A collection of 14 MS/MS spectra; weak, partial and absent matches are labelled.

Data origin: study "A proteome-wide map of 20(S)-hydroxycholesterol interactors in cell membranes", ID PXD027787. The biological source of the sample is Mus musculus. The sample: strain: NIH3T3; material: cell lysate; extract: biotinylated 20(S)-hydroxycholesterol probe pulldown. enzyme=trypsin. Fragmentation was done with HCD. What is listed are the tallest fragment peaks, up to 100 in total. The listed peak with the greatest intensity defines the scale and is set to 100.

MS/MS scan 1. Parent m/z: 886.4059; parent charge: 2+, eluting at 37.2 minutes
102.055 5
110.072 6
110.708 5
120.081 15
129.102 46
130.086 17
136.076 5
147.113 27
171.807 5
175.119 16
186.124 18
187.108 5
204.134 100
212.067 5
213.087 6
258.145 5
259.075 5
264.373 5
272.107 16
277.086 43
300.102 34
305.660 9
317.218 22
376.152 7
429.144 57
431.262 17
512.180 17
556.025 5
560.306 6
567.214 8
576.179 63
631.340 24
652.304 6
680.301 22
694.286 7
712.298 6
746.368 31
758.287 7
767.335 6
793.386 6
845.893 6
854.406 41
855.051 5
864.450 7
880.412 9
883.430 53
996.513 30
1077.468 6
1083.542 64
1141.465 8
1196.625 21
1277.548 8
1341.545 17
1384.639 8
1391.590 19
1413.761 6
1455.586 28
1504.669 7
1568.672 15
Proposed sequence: C(+39.99)GVEM(+15.99)LSLHDAENIGK - medium
Annotation: 147.113 is y1; 204.134 is y2; 317.218 is y3; 431.262 is y4; 560.306 is y5; 631.340 is y6; 746.368 is y7; 883.430 is y8; 996.513 is y9; 1083.542 is y10; 1196.625 is y11; 300.102 is b3; 429.144 is b4; 576.179 is b5; 1141.465 is b10; 1341.545 is b12; 1455.586 is b13; 1568.672 is b14; 129.102 is y1-H2O; 130.086 is y1-NH3; 186.124 is y2-H2O; 187.108 is y2-NH3; 512.180 is b5-CH4SO; 712.298 is b7-CH4SO; 758.287 is b7-H2O; 1077.468 is b10-CH4SO; 1277.548 is b12-CH4SO; 1391.590 is b13-CH4SO; 1504.669 is b14-CH4SO; 272.107 is a3; 854.406 is precursor-CH4SO^2; 259.075 is internal-EM(+15.99)-H2O; 277.086 is internal-EM(+15.99); 376.152 is internal-VEM(+15.99); 102.055 is Imm-E; 110.072 is Imm-H

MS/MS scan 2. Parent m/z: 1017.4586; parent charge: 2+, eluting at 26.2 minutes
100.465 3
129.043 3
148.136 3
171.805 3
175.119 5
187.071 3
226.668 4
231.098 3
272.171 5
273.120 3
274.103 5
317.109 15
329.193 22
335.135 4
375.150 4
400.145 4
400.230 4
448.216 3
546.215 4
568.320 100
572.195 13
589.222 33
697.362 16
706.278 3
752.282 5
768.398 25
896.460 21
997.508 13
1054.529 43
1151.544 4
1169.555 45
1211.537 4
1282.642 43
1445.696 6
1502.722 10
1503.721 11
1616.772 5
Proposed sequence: (+43.01)-SGETNGYLDGTQAEPAAGPR - medium
Annotation: 175.119 is y1; 272.171 is y2; 329.193 is y3; 400.230 is y4; 568.320 is y6; 697.362 is y7; 768.398 is y8; 896.460 is y9; 997.508 is y10; 1054.529 is y11; 1169.555 is y12; 1282.642 is y13; 1445.696 is y14; 1502.722 is y15; 1616.772 is y16; 317.109 is b3; 589.222 is b6; 752.282 is b7; 1151.544 is y12-H2O; 400.145 is b4-H2O; 572.195 is b6-NH3; 187.071 is internal-GE; 231.098 is internal-ET; 273.120 is internal-TNG; 274.103 is internal-DGT; 335.135 is internal-NGY; 448.216 is internal-NGYL; 1503.721 is y15 13C

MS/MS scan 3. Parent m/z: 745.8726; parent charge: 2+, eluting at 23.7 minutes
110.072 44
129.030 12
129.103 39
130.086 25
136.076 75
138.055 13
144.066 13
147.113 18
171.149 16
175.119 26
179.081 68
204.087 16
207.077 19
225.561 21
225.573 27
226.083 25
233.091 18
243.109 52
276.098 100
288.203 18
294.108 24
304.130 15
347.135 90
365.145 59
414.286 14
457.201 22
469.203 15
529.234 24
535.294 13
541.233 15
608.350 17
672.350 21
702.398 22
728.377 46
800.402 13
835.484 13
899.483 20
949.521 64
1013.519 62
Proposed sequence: (+43.01)-YSALNVQHQM(+15.99)LK - fairly high
Chemical formula: C64H103N19O20S
Precursor mass error: -2.7 ppm
Annotation: 147.113 is y1; 535.294 is y4; 672.350 is y5; 800.402 is y6; 899.483 is y7; 1013.519 is y8; 207.077 is b1; 294.108 is b2; 365.145 is b3; 129.103 is y1-H2O; 130.086 is y1-NH3; 608.350 is y5-CH4SO; 835.484 is y7-CH4SO; 949.521 is y8-CH4SO; 276.098 is b2-H2O; 347.135 is b3-H2O; 179.081 is a1; 110.072 is Imm-H; 136.076 is Imm-Y

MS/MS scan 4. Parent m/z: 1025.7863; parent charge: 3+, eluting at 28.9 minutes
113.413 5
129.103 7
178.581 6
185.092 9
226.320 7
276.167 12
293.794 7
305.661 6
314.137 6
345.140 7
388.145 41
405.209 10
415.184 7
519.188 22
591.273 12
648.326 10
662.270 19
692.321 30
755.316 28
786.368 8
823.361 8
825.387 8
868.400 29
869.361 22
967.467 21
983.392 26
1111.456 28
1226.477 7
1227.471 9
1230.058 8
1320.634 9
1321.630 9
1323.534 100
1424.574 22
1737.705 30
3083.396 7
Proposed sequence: (+43.01)-SQEMVHLVNKEPSETPDQC(+57.02)MTADETR - fairly high
Chemical formula: C123H199N37O49S3
Precursor mass error: -0.3 ppm
Annotation: 276.167 is y2; 405.209 is y3; 591.273 is y5; 692.321 is y6; 823.361 is y7; 983.392 is y8; 1111.456 is y9; 1226.477 is y10; 1323.534 is y11; 662.270 is y11^2; 1424.574 is y12; 1737.705 is y15; 869.361 is y15^2; 388.145 is b3; 519.188 is b4; 755.316 is b6; 868.400 is b7; 967.467 is b8; 1320.634 is b11-H2O; 1321.630 is b11-NH3; 185.092 is internal-PS; 314.137 is internal-EPS; 415.184 is internal-PSET; 1227.471 is y10 13C

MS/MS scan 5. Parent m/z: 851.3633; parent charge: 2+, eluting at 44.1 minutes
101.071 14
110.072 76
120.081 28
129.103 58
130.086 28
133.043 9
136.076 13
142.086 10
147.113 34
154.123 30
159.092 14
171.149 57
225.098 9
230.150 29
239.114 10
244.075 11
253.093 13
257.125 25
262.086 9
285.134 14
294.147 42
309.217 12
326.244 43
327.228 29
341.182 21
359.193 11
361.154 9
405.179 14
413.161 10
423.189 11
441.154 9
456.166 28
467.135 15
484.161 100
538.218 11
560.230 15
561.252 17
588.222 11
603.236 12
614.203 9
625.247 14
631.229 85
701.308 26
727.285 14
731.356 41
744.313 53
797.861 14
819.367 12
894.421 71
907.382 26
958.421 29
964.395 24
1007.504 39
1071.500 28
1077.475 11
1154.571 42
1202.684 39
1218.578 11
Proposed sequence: (+43.01)-GMDHFLYGLSDEM(+15.99)K - medium
Annotation: 147.113 is y1; 294.147 is y2; 423.189 is y3; 538.218 is y4; 625.247 is y5; 958.421 is y8; 1071.500 is y9; 1218.578 is y10; 484.161 is b4; 631.229 is b5; 744.313 is b6; 907.382 is b7; 964.395 is b8; 1077.475 is b9; 129.103 is y1-H2O; 130.086 is y1-NH3; 230.150 is y2-CH4SO; 359.193 is y3-CH4SO; 405.179 is y3-H2O; 561.252 is y5-CH4SO; 731.356 is y7-CH4SO; 894.421 is y8-CH4SO; 1007.504 is y9-CH4SO; 1154.571 is y10-CH4SO; 456.166 is a4; 603.236 is a5; 819.367 is precursor-CH4SO^2; 225.098 is internal-DH-CO; 253.093 is internal-DH; 285.134 is internal-HF; 110.072 is Imm-H; 120.081 is Imm-F; 136.076 is Imm-Y

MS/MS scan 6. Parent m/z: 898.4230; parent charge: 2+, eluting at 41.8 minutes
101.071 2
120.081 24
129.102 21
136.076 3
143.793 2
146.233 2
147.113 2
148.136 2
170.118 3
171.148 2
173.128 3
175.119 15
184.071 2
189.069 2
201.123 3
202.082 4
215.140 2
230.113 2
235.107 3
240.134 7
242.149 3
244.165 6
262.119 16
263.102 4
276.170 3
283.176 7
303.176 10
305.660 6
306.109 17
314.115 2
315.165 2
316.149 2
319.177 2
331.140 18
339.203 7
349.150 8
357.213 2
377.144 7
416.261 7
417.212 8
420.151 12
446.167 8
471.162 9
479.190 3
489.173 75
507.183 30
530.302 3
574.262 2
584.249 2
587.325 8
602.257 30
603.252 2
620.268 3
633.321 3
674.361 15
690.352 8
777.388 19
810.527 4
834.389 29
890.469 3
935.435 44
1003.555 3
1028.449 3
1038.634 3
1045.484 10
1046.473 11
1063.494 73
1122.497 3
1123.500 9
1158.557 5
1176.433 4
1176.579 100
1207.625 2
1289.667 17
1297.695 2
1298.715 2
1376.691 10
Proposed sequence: (+43.01)-DFNSIIQTC(+57.02)SGNIQR - fairly high
Chemical formula: C73H118N24O27S
Precursor mass error: -0.2 ppm
Annotation: 175.119 is y1; 303.176 is y2; 416.261 is y3; 530.302 is y4; 587.325 is y5; 674.361 is y6; 834.389 is y7; 935.435 is y8; 1063.494 is y9; 1176.579 is y10; 1289.667 is y11; 1376.691 is y12; 306.109 is b2; 420.151 is b3; 507.183 is b4; 620.268 is b5; 1122.497 is b9; 1045.484 is y9-H2O; 1046.473 is y9-NH3; 1158.557 is y10-H2O; 489.173 is b4-H2O; 602.257 is b5-H2O; 479.190 is a4; 173.128 is internal-SI-CO; 184.071 is internal-NS-H2O; 201.123 is internal-SI; 202.082 is internal-NS; 230.113 is internal-QT; 242.149 is internal-IQ; 262.119 is internal-FN; 315.165 is internal-NSI; 331.140 is internal-FNS-H2O; 349.150 is internal-FNS; 101.071 is Imm-Q; 120.081 is Imm-F

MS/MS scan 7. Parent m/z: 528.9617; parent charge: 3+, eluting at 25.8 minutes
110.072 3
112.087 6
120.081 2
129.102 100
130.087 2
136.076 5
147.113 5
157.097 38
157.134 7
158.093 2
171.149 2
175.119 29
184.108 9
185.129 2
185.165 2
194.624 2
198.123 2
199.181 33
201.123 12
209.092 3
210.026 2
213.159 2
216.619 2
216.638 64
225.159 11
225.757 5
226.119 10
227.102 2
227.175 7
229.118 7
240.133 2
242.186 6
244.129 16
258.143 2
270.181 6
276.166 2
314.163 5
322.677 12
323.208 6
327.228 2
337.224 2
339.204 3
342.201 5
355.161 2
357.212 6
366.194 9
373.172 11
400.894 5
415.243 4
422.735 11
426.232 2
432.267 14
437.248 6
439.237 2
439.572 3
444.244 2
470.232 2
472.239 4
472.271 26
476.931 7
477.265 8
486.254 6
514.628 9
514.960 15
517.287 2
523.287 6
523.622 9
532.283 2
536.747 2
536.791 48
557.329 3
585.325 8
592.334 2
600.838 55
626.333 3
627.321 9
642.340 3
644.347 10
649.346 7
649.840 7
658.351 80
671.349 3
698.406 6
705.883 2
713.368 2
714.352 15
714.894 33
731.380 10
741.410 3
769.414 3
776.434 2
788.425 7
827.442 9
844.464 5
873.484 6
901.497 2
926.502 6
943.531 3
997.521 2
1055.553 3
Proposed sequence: (+43.01)-LIDKEVISPDTRR - fairly high
Chemical formula: C67H117N21O23
Precursor mass error: +0.1 ppm
Annotation: 175.119 is y1; 432.267 is y3; 216.638 is y3^2; 644.347 is y5; 322.677 is y5^2; 731.380 is y6; 366.194 is y6^2; 844.464 is y7; 422.735 is y7^2; 943.531 is y8; 472.271 is y8^2; 536.791 is y9^2; 600.838 is y10^2; 400.894 is y10^3; 658.351 is y11^2; 439.237 is y11^3; 714.894 is y12^2; 476.931 is y12^3; 157.097 is b1; 270.181 is b2; 642.340 is b5; 741.410 is b6; 705.883 is b12^2; 158.093 is y1-NH3; 415.243 is y3-NH3; 626.333 is y5-H2O; 627.321 is y5-NH3; 314.163 is y5-NH3^2; 713.368 is y6-H2O; 714.352 is y6-NH3; 827.442 is y7-NH3; 926.502 is y8-NH3; 1055.553 is y9-NH3; 649.346 is y11-H2O^2; 649.840 is y11-NH3^2; 129.102 is a1; 242.186 is a2; 357.212 is a3; 523.287 is precursor-NH3^3; 185.165 is internal-VI-CO; 201.123 is internal-IS; 213.159 is internal-VI; 229.118 is internal-ID; 240.133 is internal-KE-H2O; 244.129 is internal-DK; 258.143 is internal-KE; 342.201 is internal-EVI; 355.161 is internal-DKE-H2O; 373.172 is internal-DKE; 470.232 is internal-PDTR; 472.239 is internal-DKEV; 486.254 is internal-IDKE; 112.087 is Imm-R-NH3; 439.572 is y11^3 13C; 477.265 is y12^3 13C; 523.622 is precursor-NH3^3 13C

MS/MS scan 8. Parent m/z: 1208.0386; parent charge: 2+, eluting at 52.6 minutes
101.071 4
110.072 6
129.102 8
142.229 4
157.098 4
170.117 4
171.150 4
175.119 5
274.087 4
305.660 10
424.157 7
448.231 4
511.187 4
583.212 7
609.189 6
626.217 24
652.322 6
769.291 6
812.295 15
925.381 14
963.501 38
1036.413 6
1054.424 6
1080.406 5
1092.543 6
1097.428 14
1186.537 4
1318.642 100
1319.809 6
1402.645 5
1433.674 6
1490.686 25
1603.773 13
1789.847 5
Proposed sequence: (+43.01)-EGGHSDWLGDPEEPLTGFSWR - fairly high
Chemical formula: C107H147N29O36
Precursor mass error: +2.6 ppm
Annotation: 175.119 is y1; 448.231 is y3; 652.322 is y5; 963.501 is y8; 1092.543 is y9; 1318.642 is y11; 1433.674 is y12; 1490.686 is y13; 1603.773 is y14; 1789.847 is y15; 424.157 is b4; 511.187 is b5; 626.217 is b6; 812.295 is b7; 925.381 is b8; 1097.428 is b10; 110.072 is Imm-H

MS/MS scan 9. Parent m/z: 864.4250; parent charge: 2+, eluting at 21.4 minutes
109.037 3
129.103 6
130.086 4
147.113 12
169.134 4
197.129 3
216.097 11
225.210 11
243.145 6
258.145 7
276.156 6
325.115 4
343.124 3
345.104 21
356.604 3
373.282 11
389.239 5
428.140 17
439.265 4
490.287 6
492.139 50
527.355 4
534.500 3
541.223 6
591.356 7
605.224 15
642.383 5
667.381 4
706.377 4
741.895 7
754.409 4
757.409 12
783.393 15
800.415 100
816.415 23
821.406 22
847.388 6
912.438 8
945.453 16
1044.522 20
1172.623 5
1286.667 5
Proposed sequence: (+43.01)-DSPVNKVEPNDTLEK - fairly high
Chemical formula: C72H118N20O29
Precursor mass error: -1.1 ppm
Annotation: 147.113 is y1; 276.156 is y2; 389.239 is y3; 490.287 is y4; 816.415 is y7; 945.453 is y8; 1044.522 is y9; 1172.623 is y10; 1286.667 is y11; 741.895 is y13^2; 343.124 is b3; 783.393 is b7; 912.438 is b8; 129.103 is y1-H2O; 130.086 is y1-NH3; 258.145 is y2-H2O; 325.115 is b3-H2O; 439.265 is internal-PVNK; 667.381 is internal-PVNKVE

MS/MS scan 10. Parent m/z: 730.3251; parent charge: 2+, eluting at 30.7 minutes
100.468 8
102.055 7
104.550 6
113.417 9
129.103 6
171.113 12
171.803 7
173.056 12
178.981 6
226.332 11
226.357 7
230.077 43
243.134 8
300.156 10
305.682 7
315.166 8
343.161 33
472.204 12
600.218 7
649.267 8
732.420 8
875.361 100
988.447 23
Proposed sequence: (+43.01)-EGLELPEDEEEK - fairly high
Chemical formula: C60H94N14O28
Precursor mass error: -0.4 ppm
Annotation: 649.267 is y5; 875.361 is y7; 988.447 is y8; 173.056 is b1; 230.077 is b2; 343.161 is b3; 472.204 is b4; 129.103 is y1-H2O; 315.166 is a3; 171.113 is internal-GL; 243.134 is internal-LE; 300.156 is internal-GLE; 600.218 is internal-PEDEE; 102.055 is Imm-E

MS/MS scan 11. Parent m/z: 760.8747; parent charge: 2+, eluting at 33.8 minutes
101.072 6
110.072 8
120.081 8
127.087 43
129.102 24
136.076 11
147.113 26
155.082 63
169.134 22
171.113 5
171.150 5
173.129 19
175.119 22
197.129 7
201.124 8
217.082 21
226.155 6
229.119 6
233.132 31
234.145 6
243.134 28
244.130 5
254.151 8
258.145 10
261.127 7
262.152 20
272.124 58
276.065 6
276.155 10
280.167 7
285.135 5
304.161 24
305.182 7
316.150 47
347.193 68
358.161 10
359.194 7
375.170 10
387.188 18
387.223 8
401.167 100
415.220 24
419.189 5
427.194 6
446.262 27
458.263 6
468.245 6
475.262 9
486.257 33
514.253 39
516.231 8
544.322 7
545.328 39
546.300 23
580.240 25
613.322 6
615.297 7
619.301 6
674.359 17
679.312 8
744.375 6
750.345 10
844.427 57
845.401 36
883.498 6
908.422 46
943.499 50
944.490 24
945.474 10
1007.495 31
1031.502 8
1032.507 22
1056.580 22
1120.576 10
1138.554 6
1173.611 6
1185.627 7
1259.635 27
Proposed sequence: (+43.01)-DIELVM(+15.99)SQANVSR - fairly high
Chemical formula: C61H105N19O24S
Precursor mass error: +3.1 ppm
Annotation: 175.119 is y1; 262.152 is y2; 475.262 is y4; 546.300 is y5; 674.359 is y6; 908.422 is y8; 1007.495 is y9; 1120.576 is y10; 272.124 is b2; 401.167 is b3; 514.253 is b4; 613.322 is b5; 844.427 is y8-CH4SO; 943.499 is y9-CH4SO; 1056.580 is y10-CH4SO; 1185.627 is y11-CH4SO; 244.130 is a2; 486.257 is a4; 101.072 is Imm-Q

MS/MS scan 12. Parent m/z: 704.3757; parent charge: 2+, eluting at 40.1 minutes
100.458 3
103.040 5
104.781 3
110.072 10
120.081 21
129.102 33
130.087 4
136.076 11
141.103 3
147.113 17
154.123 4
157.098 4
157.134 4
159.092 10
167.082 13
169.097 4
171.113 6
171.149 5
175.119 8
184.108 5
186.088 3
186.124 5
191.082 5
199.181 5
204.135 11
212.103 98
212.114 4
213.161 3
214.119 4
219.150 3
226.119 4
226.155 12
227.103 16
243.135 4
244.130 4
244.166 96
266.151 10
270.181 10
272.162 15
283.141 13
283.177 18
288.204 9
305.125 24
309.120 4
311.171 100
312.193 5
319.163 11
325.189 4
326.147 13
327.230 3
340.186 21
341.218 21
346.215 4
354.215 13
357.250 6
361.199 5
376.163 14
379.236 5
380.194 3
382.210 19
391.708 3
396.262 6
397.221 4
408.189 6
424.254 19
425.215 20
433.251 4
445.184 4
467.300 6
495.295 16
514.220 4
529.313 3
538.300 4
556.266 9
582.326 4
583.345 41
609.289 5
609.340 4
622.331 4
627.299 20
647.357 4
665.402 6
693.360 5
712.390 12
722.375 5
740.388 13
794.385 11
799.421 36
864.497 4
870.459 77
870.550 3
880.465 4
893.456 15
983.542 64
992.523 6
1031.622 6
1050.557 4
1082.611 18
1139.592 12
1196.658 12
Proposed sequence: (+43.01)-APNVLASEPEIPK - medium
Annotation: 147.113 is y1; 244.166 is y2; 357.250 is y3; 583.345 is y5; 712.390 is y6; 799.421 is y7; 870.459 is y8; 983.542 is y9; 1082.611 is y10; 1196.658 is y11; 647.357 is y12^2; 212.103 is b2; 326.147 is b3; 425.215 is b4; 538.300 is b5; 609.340 is b6; 129.102 is y1-H2O; 130.087 is y1-NH3; 226.155 is y2-H2O; 309.120 is b3-NH3; 408.189 is b4-NH3; 184.108 is a2; 397.221 is a4; 186.124 is internal-NV-CO; 213.161 is internal-VL; 214.119 is internal-NV; 227.103 is internal-EP; 243.135 is internal-EI; 272.162 is internal-LAS; 311.171 is internal-PNV; 340.186 is internal-PEI; 424.254 is internal-PNVL; 495.295 is internal-PNVLA; 582.326 is internal-PNVLAS

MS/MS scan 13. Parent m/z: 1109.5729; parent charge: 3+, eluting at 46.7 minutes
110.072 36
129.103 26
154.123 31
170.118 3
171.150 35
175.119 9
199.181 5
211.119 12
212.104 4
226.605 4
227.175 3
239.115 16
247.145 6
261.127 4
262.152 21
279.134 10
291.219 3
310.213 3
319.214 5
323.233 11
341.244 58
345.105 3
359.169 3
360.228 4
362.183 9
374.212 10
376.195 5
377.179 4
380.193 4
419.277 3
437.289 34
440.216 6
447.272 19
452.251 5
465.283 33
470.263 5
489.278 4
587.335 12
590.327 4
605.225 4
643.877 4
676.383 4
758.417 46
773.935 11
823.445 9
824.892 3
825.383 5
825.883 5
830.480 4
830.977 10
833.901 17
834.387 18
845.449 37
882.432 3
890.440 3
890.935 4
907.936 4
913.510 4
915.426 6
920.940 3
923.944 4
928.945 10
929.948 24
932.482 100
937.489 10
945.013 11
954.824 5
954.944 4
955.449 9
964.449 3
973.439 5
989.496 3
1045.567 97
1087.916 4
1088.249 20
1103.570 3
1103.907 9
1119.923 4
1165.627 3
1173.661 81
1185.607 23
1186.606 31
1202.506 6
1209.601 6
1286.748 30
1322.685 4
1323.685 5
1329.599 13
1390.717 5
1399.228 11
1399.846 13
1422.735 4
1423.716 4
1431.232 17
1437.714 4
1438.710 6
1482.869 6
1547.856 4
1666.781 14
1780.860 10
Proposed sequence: IITHPNFNGNTLDNDIM(+15.99)LIKLSSPATLNSR with an M+1 precursor - medium or IITHPNFNGNTLDN(+0.98)DIM(+15.99)LIKLSSPATLNSR - very low
Annotation (best match): 175.119 is y1; 262.152 is y2; 376.195 is y3; 489.278 is y4; 590.327 is y5; 758.417 is y7; 845.449 is y8; 932.482 is y9; 1045.567 is y10; 1173.661 is y11; 587.335 is y11^2; 1286.748 is y12; 643.877 is y12^2; 773.935 is y14^2; 830.480 is y15^2; 945.013 is y17^2; 1431.232 is y26^2; 227.175 is b2; 465.283 is b4; 676.383 is b6; 823.445 is b7; 937.489 is b8; 1209.601 is b11; 1322.685 is b12; 1437.714 is b13; 1666.781 is b15; 833.901 is b15^2; 890.440 is b16^2; 359.169 is y3-NH3; 1482.869 is y14-CH4SO; 1186.606 is y22-NH3^2; 1399.228 is y26-CH4SO^2; 310.213 is b3-H2O; 447.272 is b4-H2O; 824.892 is b15-H2O^2; 825.383 is b15-NH3^2; 954.944 is b17-H2O^2; 955.449 is b17-NH3^2; 199.181 is a2; 437.289 is a4; 1087.916 is precursor-CH4SO^3; 1103.570 is precursor-NH3^3; 211.119 is internal-TH-CO; 212.104 is internal-PN; 239.115 is internal-TH; 261.127 is internal-IM(+15.99); 345.105 is internal-DND; 374.212 is internal-IM(+15.99)L; 110.072 is Imm-H; 825.883 is b15-NH3^2 13C; 830.977 is y15^2 13C; 890.935 is b16^2 13C; 1088.249 is precursor-CH4SO^3 13C; 1103.907 is precursor-NH3^3 13C; 1323.685 is b12 13C; 1438.710 is b13 13C

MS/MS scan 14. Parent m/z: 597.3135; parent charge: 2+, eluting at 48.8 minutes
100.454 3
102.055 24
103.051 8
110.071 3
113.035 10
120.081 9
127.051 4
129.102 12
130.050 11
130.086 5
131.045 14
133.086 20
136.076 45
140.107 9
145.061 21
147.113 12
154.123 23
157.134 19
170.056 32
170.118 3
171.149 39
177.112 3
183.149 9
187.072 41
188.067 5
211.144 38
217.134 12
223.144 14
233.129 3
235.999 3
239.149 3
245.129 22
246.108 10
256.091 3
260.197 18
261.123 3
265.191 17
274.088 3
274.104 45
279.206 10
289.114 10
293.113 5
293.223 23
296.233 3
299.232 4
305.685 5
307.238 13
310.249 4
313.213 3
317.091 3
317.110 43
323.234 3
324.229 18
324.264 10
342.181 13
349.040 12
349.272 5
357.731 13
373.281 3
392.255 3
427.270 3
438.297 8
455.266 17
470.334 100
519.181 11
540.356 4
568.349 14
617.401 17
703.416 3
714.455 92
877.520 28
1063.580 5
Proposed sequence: (+43.01)-SGEYPFPLIK - fairly high
Chemical formula: C57H84N12O16
Precursor mass error: -0.3 ppm
Annotation: 147.113 is y1; 260.197 is y2; 373.281 is y3; 470.334 is y4; 617.401 is y5; 714.455 is y6; 357.731 is y6^2; 877.520 is y7; 1063.580 is y9; 131.045 is b1; 188.067 is b2; 317.110 is b3; 129.102 is y1-H2O; 130.086 is y1-NH3; 170.056 is b2-H2O; 103.051 is a1; 289.114 is a3; 183.149 is internal-PL-CO; 187.072 is internal-GE; 211.144 is internal-PL; 217.134 is internal-PF-CO; 233.129 is internal-YP-CO; 245.129 is internal-PF; 261.123 is internal-YP; 293.113 is internal-EY; 324.229 is internal-PLI; 342.181 is internal-PFP; 455.266 is internal-PFPL; 568.349 is internal-PFPLI; 102.055 is Imm-E; 120.081 is Imm-F; 136.076 is Imm-Y